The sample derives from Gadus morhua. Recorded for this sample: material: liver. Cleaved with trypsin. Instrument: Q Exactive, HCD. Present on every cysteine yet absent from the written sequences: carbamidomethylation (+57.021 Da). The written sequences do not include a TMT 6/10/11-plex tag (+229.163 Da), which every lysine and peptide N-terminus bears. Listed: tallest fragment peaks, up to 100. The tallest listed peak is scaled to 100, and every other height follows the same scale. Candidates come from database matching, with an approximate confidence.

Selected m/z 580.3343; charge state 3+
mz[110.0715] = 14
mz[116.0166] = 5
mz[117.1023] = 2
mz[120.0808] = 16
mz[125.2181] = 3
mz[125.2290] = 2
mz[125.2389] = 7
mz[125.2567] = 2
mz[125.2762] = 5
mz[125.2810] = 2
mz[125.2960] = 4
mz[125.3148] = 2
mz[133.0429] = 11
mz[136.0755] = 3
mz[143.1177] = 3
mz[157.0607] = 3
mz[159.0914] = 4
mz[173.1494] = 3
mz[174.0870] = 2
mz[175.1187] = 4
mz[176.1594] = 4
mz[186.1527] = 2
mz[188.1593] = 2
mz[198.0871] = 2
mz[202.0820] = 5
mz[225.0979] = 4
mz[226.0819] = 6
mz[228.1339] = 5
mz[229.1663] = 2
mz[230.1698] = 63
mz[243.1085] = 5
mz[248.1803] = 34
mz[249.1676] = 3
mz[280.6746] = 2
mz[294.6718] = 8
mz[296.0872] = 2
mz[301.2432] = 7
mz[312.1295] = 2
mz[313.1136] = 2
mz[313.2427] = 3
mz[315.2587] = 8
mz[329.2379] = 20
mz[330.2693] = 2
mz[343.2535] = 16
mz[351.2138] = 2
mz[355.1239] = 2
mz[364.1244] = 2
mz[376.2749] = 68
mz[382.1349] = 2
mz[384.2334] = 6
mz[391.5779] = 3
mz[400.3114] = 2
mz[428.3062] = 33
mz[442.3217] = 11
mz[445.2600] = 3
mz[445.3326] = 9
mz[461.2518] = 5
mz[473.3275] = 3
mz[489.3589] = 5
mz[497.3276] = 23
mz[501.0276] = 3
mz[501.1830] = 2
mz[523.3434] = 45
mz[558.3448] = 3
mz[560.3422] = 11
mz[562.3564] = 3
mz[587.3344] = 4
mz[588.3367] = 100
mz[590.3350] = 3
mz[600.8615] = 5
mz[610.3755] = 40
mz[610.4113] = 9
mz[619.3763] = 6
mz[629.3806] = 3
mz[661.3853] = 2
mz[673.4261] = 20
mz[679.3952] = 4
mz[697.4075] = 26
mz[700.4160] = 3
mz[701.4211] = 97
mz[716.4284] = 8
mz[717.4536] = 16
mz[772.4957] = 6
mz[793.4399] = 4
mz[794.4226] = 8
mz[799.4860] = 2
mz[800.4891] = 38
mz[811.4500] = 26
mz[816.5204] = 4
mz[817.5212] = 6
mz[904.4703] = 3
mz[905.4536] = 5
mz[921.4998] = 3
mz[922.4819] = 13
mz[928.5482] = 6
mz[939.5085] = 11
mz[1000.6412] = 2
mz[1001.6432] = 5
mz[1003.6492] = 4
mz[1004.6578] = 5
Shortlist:
#1 VVCLVQNSSFK	near certain, 99%
Mods: only the fixed ones; Formula: C72[13C]8H133N17[15N]2O21S; Calculated mass: 1737.9853 Da; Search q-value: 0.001; From protein: Signal recognition particle subunit SRP72 (srp72, A0A8C5CLN2); Position in protein: 49-59; Species: Gadus morhua; Observed mass: 1737.981 Da; Stretches of unproven order: none
Fragment ions: 120.0808 is Imm-F, 133.0429 is Imm-C(cam), 174.0870 is NS-CO internal, 202.0820 is NS internal, 228.1339 is VQ internal, 230.1698 is cleaved tag, 243.1085 is QN internal, 301.2432 is a1+, 329.2379 is b1+, 376.2749 is y1+, 400.3114 is a2+, 428.3062 is b2+, 461.2518 is y6-H2O++, 523.3434 is y2+, 560.3422 is a3+, 588.3367 is b3+, 610.3755 is y3+, 673.4261 is a4+, 679.3952 is y4-H2O+, 697.4075 is y4+, 701.4211 is b4+, 772.4957 is a5+, 793.4399 is y5-H2O+, 794.4226 is y5-NH3+, 800.4891 is b5+, 811.4500 is y5+, 921.4998 is y6-H2O+, 922.4819 is y6-NH3+, 928.5482 is b6+, 939.5085 is y6+